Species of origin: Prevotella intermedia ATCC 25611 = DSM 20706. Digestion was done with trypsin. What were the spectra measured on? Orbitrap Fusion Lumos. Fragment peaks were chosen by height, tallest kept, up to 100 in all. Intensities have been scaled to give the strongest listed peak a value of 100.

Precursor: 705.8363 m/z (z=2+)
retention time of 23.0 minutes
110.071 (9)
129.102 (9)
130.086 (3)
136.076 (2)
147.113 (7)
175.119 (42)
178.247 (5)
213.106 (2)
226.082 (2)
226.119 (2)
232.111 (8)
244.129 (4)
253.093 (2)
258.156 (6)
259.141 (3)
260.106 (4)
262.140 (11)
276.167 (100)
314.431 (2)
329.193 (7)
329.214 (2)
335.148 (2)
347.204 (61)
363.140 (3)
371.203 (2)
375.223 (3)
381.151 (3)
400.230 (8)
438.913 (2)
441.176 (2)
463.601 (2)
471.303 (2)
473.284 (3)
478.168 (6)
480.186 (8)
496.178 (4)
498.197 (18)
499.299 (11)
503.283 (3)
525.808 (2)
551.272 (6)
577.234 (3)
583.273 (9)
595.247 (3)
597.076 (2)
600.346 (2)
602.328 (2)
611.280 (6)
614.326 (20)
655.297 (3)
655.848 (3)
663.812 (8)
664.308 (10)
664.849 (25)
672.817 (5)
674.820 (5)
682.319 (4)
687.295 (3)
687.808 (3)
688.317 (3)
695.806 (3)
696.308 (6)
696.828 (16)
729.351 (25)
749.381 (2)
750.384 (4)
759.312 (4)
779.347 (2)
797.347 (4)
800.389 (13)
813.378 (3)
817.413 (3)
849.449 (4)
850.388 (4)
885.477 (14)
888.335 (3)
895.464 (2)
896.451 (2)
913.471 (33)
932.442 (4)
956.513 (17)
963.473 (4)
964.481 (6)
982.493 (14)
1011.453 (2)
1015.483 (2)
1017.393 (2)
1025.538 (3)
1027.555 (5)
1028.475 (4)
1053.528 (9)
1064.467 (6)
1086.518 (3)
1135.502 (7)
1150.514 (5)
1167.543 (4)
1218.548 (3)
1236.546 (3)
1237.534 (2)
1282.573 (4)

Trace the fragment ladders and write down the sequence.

The 2+ precursor ion, m/z 705.8363, has neutral mass 1409.658 Da.

y series | from C-terminus | start H2O + H+ (19.018):
y1 175.119: +156.101 = R
y2 276.167: +101.048 = T
y3 347.204: +71.037 = A
y4 498.197: +150.993 = C(+47.98)
y5 611.280: +113.083 = L/I
y6 682.319: +71.039 = A
y7 797.347: +115.028 = D
y? 1167.543: +370.196 = an open gap
y? 1282.573: +115.030 = D
MH+ - last y ion: 128.09 = K

b series (read from the N-terminus; start 1.007, a proton):
b2 244.129: +243.122 = a mass that would fit D + K, or R + S
b3 400.230: +156.101 = R
b4 499.299: +99.069 = V
b5 614.326: +115.027 = D
b6 729.351: +115.025 = D
b7 800.389: +71.038 = A
b8 913.471: +113.082 = L/I
b9 1064.467: +150.996 = C(+47.98)
b10 1135.502: +71.035 = A
b11 1236.546: +101.044 = T
From the final b ion to the whole peptide (MH+ minus water): 156.11 = R

The matching peptide is KDRVDDALC[Trioxidation]ATR; 1409.657 Da is its calculated mass. The mass differences alone cannot distinguish L from I.

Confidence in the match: very likely, 90%
Fragment ions: y2 = 276.167, y3 = 347.204, y1 = 175.119, b8 = 913.471, b6 = 729.351, b5 = 614.326, y4 = 498.197, prec-H2O++ = 696.828, a8 = 885.477, b7 = 800.389, b4 = 499.299, y6-H2O = 664.308, b3 = 400.230, y4-H2O = 480.186, b10 = 1135.502, y3-H2O = 329.193, y5 = 611.280, y2-H2O = 258.156, b9 = 1064.467, y10-NH3 = 1150.514, y6 = 682.319, y7 = 797.347, y10 = 1167.543, y11 = 1282.573, b2 = 244.129, b11 = 1236.546, y2-NH3 = 259.141, b11-H2O = 1218.548, b2-H2O = 226.119, int(DRV) = 371.203, b8-H2O = 895.464, a4 = 471.303, b8-NH3 = 896.451